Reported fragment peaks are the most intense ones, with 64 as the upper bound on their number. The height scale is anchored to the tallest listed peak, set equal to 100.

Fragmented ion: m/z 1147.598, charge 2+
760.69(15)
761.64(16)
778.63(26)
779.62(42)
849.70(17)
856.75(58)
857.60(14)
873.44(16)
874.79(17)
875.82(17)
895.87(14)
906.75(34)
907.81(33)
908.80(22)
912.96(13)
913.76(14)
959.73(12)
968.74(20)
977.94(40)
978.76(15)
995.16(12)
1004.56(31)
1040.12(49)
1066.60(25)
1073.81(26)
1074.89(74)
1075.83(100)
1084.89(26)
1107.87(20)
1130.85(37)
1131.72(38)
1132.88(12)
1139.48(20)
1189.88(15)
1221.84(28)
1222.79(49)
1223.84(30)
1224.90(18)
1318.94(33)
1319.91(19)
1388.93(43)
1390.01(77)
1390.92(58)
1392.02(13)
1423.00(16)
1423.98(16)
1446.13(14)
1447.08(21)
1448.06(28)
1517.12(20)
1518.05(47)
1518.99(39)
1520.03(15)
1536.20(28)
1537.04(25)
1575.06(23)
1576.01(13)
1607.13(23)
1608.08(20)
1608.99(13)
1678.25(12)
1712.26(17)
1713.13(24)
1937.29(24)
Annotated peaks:
1073.81: y11
1388.93: y14 +AED
912.96: y17++ +LH[Carbamidomethyl]K
778.63: b6
906.75: b7 +K
1221.84: b10 +AED
1074.89: b20++
959.73: b8-H2O
760.69: b6-H2O or y8
1517.12: y15 or b13-H2O
Candidates, best first:
#1 VLEELH[Carbamidomethyl]KAEDSLLAAEEAAAK, 0.10
#2 VLE[Carbamidomethyl]ELHKAEDSLLAAEEAAAK, 0.10
#3 VLEE[Carbamidomethyl]LHKAEDSLLAAEEAAAK, 0.10
Localization is not certain.
Measured neutral mass: 2293.181 Da

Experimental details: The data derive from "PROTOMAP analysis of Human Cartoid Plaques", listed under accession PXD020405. The sample comes from Homo sapiens. Sample conditions: material: carotid atherosclerotic plaque tissue; clinical group: carotid atherosclerosis; method: SDS-PAGE in-gel tryptic digest, label-free LC-MS/MS; fraction: gel band 14. Protease for the digest: trypsin. Acquired with CID fragmentation. Fragment masses are of low resolution, good to about 0.5 m/z.